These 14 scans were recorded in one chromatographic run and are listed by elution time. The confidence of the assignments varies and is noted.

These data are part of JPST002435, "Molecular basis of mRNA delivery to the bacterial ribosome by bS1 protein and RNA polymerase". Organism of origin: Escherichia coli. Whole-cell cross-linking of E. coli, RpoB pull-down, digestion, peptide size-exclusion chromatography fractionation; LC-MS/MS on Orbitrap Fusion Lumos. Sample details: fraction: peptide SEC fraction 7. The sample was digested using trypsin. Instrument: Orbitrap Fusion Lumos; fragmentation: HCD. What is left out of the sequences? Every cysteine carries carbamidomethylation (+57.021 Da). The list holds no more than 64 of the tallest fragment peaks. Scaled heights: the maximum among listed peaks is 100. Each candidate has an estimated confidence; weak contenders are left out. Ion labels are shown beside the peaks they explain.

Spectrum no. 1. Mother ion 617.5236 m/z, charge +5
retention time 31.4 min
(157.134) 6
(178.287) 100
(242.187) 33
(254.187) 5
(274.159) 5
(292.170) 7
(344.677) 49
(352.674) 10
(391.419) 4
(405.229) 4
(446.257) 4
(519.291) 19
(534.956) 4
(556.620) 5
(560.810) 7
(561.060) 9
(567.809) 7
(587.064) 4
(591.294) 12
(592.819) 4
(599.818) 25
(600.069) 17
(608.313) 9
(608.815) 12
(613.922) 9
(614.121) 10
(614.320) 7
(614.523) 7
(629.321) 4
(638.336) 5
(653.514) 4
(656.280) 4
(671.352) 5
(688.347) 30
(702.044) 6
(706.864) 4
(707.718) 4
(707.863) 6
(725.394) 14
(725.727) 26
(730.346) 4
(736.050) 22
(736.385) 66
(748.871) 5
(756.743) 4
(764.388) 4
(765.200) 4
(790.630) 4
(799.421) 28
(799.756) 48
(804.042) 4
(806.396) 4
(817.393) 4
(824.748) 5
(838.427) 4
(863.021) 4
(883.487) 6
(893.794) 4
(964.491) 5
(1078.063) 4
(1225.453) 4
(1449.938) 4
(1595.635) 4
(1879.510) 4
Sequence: unidentified

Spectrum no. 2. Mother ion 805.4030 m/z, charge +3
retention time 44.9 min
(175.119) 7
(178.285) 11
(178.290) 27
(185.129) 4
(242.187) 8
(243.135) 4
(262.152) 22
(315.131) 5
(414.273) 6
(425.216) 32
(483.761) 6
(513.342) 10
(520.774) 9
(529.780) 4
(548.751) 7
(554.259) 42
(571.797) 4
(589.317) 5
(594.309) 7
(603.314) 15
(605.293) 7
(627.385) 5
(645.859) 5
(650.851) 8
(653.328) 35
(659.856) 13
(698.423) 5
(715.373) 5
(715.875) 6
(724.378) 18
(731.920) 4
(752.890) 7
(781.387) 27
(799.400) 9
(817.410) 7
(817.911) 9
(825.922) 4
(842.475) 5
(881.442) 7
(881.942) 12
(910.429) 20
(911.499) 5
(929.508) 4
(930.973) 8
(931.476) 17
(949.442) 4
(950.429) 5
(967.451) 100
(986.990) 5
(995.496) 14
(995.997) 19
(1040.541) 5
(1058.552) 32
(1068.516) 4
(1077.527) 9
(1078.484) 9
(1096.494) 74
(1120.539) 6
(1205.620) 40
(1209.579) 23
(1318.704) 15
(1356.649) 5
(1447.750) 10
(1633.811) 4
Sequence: unassigned

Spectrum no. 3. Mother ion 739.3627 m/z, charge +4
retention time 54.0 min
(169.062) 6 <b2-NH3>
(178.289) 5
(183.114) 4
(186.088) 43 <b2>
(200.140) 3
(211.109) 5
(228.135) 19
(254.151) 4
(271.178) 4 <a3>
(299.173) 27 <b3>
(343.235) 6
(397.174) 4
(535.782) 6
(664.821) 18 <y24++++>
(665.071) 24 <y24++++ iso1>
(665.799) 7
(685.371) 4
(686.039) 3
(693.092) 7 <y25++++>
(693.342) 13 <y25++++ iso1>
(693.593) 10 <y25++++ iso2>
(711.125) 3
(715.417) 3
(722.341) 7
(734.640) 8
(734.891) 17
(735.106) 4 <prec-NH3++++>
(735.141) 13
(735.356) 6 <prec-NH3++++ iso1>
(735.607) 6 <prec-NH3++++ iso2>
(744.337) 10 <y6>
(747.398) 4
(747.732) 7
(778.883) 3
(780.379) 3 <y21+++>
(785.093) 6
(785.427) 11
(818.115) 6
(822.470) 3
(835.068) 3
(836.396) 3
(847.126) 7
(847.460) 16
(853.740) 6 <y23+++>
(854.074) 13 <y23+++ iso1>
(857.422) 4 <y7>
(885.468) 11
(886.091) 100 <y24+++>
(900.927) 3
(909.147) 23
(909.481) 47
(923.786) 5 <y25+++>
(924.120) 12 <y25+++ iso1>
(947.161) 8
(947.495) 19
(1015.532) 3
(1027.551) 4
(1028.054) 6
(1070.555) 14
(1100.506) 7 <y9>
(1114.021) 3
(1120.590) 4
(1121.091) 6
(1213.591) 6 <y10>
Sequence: ANLPGYLGNCHSSGTVILDQLGE[Methyl]EHMK (0.20) or ANLPGYLGNCHSSGTVILDQLGEE[Methyl]HMK (0.20)

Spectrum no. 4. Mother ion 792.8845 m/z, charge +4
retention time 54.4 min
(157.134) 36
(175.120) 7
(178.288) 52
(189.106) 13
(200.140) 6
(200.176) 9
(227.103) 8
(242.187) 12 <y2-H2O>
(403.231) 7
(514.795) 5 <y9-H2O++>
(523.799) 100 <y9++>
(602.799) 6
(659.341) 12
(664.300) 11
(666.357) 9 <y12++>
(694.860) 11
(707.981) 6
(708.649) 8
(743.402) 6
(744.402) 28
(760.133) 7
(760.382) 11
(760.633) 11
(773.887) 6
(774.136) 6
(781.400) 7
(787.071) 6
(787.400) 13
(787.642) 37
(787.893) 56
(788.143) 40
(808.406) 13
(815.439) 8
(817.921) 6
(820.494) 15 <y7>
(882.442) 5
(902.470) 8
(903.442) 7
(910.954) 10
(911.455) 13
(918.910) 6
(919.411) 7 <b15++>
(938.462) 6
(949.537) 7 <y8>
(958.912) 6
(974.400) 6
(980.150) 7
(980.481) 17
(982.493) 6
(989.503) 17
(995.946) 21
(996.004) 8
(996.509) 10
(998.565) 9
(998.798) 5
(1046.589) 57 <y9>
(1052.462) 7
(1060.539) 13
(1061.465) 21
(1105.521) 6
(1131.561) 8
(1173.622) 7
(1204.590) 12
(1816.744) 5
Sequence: TKM[Dioxidation]YKNIVDGNHQM[Oxidation]EPGMPESFNVLLK (0.35)

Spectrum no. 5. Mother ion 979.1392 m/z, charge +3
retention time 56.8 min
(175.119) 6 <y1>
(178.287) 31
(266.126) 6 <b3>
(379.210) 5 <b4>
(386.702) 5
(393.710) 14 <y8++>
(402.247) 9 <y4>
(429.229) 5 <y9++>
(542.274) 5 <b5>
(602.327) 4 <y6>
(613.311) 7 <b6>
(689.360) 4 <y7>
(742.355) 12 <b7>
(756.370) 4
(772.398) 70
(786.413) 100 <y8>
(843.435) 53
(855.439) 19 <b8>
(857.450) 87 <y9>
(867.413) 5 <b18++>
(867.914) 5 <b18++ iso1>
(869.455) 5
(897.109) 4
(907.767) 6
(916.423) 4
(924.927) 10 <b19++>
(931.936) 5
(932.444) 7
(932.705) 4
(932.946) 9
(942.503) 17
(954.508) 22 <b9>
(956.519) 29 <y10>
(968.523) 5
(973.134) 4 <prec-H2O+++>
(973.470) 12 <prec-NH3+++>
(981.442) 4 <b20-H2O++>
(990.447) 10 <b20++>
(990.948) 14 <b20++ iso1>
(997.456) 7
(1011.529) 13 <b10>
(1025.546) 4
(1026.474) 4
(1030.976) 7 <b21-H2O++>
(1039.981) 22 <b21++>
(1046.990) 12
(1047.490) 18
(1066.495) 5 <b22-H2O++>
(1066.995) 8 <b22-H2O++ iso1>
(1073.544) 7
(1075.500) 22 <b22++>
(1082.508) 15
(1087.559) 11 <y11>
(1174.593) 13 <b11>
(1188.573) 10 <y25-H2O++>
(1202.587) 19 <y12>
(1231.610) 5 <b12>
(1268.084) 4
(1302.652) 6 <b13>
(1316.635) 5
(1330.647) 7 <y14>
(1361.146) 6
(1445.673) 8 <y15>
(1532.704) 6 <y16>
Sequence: GAHIYAEIVGYGATSDGADMVAPSGE[Methyl]GAVR (0.85)
Elemental formula: C126H195N35O44S
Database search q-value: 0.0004
Protein: 3-oxoacyl-[acyl-carrier-protein] synthase 1 (fabB, P0A953)
Location: 250-279

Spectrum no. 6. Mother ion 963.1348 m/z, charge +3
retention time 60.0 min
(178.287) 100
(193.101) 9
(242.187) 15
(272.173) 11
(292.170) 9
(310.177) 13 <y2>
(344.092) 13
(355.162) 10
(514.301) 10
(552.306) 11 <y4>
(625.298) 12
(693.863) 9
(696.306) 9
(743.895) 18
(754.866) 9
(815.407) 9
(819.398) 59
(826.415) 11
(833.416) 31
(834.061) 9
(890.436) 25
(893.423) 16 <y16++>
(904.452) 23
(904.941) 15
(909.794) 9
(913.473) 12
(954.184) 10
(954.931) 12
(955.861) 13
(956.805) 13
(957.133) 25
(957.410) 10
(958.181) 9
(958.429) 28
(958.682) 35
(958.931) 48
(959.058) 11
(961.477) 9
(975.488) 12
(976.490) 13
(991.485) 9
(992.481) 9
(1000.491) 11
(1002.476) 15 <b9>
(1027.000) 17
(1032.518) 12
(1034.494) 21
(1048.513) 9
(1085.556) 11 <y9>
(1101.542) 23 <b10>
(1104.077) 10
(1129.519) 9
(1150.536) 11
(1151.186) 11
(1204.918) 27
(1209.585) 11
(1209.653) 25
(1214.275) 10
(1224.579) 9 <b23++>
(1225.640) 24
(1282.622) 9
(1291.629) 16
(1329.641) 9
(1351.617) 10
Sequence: ELGMHSYLAVGQGSQNESLM[Oxidation]SVIEYK isolated at M+1 (0.60)

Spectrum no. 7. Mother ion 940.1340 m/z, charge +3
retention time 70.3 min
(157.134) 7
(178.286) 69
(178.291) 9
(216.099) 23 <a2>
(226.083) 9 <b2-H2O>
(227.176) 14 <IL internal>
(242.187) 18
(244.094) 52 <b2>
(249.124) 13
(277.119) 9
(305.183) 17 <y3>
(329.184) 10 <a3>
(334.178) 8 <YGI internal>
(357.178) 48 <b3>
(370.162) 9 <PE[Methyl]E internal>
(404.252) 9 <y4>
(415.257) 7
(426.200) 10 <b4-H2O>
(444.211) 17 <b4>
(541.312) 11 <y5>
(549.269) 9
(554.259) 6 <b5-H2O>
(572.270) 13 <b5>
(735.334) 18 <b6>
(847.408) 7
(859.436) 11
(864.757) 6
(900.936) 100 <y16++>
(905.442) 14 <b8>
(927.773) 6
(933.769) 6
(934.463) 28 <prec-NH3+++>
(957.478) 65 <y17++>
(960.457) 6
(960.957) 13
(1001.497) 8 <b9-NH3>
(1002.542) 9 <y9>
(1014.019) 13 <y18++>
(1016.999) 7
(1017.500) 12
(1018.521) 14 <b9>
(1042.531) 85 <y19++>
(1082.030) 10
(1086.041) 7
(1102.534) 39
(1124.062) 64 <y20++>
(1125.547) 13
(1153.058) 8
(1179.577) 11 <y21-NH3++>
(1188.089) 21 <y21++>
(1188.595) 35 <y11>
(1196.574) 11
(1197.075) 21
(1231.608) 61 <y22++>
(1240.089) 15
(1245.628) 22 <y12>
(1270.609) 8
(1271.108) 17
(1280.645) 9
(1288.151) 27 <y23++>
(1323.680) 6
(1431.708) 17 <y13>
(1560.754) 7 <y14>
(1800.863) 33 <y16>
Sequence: NELSQYGILPE[Methyl]EWGGESQFVHVSAK (0.75) or NELSQYGILPEE[Methyl]WGGESQFVHVSAK (0.10)
Protein: Translation initiation factor IF-2 (infB, P0A706)
Location: 512-536

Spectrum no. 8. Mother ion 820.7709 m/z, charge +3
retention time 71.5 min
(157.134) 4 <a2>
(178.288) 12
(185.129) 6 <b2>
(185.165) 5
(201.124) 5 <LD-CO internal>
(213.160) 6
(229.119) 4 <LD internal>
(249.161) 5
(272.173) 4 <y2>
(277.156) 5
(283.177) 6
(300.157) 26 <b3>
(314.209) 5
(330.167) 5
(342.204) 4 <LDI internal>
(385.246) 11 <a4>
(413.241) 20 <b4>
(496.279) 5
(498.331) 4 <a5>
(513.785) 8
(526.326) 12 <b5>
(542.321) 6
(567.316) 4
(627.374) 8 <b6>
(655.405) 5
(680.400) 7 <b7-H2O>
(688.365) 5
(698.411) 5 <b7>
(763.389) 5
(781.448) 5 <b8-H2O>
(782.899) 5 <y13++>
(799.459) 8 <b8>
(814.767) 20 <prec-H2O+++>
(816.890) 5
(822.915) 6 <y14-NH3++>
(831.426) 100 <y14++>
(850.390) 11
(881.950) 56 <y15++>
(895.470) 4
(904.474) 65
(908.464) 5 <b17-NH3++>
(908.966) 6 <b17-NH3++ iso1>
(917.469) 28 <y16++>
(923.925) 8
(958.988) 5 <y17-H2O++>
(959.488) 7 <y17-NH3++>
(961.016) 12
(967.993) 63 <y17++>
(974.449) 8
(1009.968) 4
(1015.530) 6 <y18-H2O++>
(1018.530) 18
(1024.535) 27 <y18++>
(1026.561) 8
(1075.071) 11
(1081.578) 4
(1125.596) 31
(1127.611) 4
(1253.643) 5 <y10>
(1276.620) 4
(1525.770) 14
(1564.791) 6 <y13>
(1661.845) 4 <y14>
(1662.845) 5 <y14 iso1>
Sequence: ALDILTATPPDVFNHNLE[Methyl]NVPR (0.35)

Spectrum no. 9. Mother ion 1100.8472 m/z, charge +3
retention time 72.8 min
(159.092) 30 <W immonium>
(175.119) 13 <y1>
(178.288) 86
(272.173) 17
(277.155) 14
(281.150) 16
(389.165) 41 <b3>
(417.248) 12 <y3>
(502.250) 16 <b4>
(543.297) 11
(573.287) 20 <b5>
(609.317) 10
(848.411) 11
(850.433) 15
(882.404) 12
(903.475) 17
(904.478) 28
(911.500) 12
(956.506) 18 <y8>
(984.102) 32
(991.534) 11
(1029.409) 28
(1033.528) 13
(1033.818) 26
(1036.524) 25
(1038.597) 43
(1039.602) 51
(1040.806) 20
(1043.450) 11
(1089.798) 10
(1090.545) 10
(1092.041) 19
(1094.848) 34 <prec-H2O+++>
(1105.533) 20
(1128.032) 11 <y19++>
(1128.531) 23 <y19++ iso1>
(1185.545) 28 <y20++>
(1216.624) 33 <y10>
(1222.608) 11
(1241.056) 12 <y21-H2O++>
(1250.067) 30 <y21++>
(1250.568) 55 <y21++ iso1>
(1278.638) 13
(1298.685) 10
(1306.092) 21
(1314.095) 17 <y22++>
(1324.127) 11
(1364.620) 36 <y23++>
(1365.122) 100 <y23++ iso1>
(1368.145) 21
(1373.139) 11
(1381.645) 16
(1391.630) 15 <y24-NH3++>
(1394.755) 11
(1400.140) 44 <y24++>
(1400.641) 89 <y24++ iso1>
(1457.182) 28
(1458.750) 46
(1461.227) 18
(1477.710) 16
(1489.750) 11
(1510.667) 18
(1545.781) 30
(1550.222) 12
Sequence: MAWLATQEN[Deamidated]GEQVEHEETPYPLVDDLER (0.85)
Elemental formula: C143H214N36O52S
Protein: tRNA (cytidine/uridine-2'-O-)-methyltransferase TrmJ (trmJ, Q8XA83)
Location: 158-185

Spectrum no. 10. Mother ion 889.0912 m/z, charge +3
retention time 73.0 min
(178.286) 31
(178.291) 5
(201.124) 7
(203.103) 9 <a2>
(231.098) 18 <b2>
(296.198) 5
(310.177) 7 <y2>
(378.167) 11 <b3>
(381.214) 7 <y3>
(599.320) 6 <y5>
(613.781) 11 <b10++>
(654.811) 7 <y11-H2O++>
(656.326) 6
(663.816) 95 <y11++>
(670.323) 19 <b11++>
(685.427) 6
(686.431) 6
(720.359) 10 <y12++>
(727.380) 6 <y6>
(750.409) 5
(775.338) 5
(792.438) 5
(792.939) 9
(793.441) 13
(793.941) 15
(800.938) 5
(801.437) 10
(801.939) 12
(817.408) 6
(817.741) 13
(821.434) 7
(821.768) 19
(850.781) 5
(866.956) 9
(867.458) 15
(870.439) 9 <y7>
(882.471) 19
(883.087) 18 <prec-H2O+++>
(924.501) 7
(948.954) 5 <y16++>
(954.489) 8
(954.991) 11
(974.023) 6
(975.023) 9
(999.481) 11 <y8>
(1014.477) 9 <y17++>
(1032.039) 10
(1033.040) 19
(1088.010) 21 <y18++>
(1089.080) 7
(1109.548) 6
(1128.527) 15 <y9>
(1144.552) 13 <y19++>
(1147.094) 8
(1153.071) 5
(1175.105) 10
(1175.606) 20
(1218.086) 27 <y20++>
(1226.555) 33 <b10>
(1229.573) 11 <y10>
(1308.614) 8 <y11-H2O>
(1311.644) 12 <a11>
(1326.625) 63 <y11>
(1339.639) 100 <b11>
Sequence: TEFLFMDRDALPTEEE[Methyl]QFAAYK (0.85)
Elemental formula: C121H177N27O39S
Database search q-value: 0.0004
Protein: Phosphoenolpyruvate-protein phosphotransferase (ptsI, P08839)
Location: 297-318

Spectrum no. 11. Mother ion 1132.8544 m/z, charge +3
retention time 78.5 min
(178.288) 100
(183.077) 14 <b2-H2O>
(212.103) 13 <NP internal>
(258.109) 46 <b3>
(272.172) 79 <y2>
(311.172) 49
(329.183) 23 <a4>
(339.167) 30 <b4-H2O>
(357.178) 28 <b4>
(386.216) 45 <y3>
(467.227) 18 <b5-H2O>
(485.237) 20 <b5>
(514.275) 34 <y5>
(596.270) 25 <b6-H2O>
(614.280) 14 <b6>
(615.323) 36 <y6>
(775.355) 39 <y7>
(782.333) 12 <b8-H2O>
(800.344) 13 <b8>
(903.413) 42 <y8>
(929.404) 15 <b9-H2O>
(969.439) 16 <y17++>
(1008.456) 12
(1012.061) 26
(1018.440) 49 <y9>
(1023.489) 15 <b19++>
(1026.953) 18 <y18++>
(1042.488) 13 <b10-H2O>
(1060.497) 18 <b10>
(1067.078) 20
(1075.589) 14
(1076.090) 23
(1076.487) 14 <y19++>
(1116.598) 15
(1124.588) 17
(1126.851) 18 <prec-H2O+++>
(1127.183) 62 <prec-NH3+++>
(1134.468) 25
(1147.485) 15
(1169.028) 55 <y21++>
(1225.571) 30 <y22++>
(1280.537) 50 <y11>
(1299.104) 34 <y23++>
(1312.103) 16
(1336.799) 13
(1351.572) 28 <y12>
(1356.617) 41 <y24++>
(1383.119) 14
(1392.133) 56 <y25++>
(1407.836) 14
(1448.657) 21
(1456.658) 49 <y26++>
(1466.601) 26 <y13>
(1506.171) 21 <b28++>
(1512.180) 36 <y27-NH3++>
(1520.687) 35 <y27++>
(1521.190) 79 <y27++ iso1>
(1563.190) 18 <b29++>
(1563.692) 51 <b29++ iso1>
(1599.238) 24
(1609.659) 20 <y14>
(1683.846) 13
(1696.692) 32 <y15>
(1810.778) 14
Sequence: EAGVQEADFLANVDKLSE[Methyl]DAFDDQCTGANPR (0.85)
Elemental formula: C142H218N40O55S
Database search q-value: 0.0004
Protein: Bifunctional aldehyde-alcohol dehydrogenase AdhE (adhE, P0A9Q8)
Location: 817-847

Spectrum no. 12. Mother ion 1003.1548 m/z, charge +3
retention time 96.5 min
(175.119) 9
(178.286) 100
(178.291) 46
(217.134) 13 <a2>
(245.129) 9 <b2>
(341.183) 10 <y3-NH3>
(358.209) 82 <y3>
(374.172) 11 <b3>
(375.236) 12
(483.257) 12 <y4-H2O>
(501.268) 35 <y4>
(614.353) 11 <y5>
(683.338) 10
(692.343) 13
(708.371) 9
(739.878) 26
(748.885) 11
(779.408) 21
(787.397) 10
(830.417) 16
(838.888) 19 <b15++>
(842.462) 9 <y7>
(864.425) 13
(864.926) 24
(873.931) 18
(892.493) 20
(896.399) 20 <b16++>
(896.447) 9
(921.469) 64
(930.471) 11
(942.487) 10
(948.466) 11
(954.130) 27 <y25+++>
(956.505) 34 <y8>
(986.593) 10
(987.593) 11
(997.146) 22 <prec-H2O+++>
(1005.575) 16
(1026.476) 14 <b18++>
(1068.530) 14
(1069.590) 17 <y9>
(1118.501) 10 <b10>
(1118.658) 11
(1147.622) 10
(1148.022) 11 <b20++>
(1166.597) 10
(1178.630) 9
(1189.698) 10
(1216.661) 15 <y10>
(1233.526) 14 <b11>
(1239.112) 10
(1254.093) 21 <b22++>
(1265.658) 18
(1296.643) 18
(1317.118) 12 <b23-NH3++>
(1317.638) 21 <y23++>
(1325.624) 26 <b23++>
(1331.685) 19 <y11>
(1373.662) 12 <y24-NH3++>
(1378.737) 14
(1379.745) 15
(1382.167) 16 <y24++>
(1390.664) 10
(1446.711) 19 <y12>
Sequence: FPEGTSEEQIDKTVDDFINEVIE[Methyl]PNK (0.90)
Elemental formula: C132H203N31O49
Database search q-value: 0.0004
Protein: Uncharacterized protein YggL (yggL, P38521)
Location: 29-54

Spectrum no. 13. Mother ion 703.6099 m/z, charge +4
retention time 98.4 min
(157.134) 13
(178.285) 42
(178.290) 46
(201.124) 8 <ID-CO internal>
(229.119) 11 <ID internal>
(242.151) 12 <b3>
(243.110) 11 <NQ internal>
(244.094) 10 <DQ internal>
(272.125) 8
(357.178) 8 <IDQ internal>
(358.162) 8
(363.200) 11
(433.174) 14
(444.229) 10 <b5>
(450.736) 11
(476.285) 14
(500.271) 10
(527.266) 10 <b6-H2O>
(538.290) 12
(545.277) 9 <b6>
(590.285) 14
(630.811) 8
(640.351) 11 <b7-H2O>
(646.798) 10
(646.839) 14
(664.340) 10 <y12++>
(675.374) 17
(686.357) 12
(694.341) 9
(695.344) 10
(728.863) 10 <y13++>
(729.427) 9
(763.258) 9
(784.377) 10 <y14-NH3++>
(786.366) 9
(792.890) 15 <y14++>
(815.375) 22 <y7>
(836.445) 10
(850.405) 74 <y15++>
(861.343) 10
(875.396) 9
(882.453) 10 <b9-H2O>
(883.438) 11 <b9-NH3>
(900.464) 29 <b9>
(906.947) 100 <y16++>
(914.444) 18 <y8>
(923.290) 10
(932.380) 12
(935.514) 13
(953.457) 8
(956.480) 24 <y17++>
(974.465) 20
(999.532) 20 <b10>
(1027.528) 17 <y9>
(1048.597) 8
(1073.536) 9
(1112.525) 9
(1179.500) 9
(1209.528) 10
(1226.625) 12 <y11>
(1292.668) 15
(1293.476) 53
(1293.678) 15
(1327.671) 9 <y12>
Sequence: LGAMATINQVIDQETAQLVAE[Methyl]EMGHK (0.40) or LGAMATINQVIDQETAQLVAEE[Methyl]MGHK (0.40)
Protein: Translation initiation factor IF-2 (infB, P0A706)
Location: 339-364

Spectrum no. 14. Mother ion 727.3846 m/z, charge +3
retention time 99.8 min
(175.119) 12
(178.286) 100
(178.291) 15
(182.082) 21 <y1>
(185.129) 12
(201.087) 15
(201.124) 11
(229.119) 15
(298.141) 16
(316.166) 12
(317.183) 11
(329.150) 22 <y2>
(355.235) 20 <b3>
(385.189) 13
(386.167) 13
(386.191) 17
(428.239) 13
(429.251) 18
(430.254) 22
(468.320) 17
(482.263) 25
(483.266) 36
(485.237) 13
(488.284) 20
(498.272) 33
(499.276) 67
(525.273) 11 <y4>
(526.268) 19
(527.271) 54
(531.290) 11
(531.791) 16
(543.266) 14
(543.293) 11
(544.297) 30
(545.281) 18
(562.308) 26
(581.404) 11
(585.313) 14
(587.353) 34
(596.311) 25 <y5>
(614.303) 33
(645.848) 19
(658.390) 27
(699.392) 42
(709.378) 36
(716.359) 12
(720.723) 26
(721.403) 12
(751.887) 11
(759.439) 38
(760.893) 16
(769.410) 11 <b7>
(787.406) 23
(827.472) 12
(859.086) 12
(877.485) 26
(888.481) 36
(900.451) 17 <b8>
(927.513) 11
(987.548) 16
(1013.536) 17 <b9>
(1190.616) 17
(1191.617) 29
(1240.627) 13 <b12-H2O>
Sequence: ILQDEGLMISASVVQAPVFY (0.90)
Elemental formula: C100H158N22O30S
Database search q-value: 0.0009
Protein: USG-1 protein (usg, P08390)
Location: 223-242
Termini: one end was not made by the enzyme